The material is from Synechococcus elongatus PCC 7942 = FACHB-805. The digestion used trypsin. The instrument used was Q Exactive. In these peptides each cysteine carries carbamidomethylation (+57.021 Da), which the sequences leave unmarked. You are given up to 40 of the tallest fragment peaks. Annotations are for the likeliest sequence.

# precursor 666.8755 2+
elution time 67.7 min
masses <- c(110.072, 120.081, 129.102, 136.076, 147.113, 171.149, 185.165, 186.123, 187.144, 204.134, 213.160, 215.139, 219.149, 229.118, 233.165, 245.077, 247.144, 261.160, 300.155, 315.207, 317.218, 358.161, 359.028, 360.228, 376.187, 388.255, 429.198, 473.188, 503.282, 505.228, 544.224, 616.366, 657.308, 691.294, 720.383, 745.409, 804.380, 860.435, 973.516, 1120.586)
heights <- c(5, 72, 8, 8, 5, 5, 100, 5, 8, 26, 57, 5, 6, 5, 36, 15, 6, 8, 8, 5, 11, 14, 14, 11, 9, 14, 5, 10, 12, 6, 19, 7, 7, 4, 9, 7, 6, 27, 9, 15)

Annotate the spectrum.
147.11 = y1 +K, 204.13 = y2 +G, 317.22 = y3 +I, 388.26 = y4 +A, 503.28 = y5 +D, 616.37 = y6 +L, 745.41 = y7 +E, 860.44 = y8 +D, 973.52 = y9 +I, 1120.59 = y10 +F, 213.16 = b2 +IV, 360.23 = b3 +F, 129.10 = y1-H2O, 186.12 = y2-H2O, 185.17 = a2, 219.15 = VF-CO internal, 229.12 = ID internal, 233.17 = FI-CO internal, 245.08 = DE internal, 247.14 = VF internal, 261.16 = FI internal, 300.16 = LDA internal, 358.16 = IDE internal, 376.19 = FID internal, 429.20 = ELDA internal, 473.19 = DELD internal, 505.23 = FIDE internal, 120.08 = immonium F

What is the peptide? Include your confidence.
1) IVFIDELDAIGK (99%)

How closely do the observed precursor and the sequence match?
The error is +2.1 ppm relative to the theoretical m/z of 666.8741.

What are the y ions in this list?
y1, y2, y3, y4, y5, y6, y7, y8, y9 and y10.

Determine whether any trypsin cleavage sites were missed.
No.